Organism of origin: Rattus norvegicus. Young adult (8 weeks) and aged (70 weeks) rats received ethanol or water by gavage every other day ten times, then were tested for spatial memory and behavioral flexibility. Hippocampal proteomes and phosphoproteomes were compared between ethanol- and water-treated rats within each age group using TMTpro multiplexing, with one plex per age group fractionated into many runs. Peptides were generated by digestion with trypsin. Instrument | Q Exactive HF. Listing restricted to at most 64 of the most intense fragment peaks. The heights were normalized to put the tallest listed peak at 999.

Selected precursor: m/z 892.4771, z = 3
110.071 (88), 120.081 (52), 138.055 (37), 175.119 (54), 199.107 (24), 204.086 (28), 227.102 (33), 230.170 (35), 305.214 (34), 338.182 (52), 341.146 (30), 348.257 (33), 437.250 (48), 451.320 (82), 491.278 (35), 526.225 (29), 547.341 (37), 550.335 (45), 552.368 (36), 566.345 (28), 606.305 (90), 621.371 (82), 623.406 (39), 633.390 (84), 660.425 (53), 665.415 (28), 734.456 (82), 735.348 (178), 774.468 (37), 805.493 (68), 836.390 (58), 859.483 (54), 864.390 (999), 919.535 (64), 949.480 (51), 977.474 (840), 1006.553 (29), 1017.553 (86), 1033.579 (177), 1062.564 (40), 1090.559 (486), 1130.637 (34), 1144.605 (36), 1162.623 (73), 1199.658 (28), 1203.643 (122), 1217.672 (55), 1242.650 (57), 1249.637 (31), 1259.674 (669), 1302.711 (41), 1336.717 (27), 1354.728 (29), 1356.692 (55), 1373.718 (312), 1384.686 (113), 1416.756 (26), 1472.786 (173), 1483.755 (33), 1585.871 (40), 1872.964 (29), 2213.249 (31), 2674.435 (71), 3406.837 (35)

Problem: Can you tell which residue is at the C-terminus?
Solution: It is arginine (R).

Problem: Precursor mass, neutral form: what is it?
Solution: Multiplying (m/z − 1.00728) by 3 gives a neutral mass of 2674.409 Da.

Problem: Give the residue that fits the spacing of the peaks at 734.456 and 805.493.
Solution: Measured gap 71.037 versus residue mass 71.037: a match to alanine (A).

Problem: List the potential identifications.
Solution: [TMTpro]-GEDEELLIVNPENNALALVYR
Confidence: 99%

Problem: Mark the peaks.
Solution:
y1 175.119
internal PE-CO 199.107
internal PE 227.102
intact tag 305.214
y2 338.182
internal NPE 341.146
y3 437.250
b2 491.278
internal PENNA 526.225
y4 550.335
b3 606.305
y5 621.371
y6 734.456
b4 735.348
y7 805.493
a5 836.390
b5 864.390
y8 919.535
a6 949.480
b6 977.474
y9 1033.579
a7 1062.564
b7 1090.559
y10-H2O 1144.605
y10 1162.623
b8 1203.643
y11-NH3 1242.650
y11 1259.674
b9 1302.711
y12-NH3 1356.692
y12 1373.718
b10 1416.756
y13 1472.786
y14 1585.871
Likely also present: [TMTpro]-ELINNELSHFLEEIK[TMTpro]EQEVVDK[TMTpro] [z=4] - y1 451.320, b2 547.341, y2 566.345, b3 660.425, y3 665.415, b4 774.468, b6 1017.553, b7 1130.637, b8 1217.672, b9 1354.728, b13 1872.964